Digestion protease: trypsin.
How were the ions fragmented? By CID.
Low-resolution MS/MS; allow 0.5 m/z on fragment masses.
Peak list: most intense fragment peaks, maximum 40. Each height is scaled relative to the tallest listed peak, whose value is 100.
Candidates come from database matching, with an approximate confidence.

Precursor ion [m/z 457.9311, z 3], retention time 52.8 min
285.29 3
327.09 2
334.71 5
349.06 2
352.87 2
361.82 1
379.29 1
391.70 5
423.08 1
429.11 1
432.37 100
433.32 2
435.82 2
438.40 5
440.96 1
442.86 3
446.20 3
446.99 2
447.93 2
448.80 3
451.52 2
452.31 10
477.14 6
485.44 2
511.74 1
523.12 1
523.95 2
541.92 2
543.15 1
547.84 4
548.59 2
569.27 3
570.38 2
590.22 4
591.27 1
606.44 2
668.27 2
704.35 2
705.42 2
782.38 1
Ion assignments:
477.14  y4
590.22  y5 +L
704.35  y6 +N
352.87  y6++
569.27  b4
285.29  b4++
334.71  b5++ +V
391.70  b6++ +N
547.84  b9++ +LQA
570.38  b4 isotope
591.27  y5 isotope
Candidates, best first:
- [+57.0215]-LRLEVNLQAMK - 0.65
Observed mass: 1370.771 Da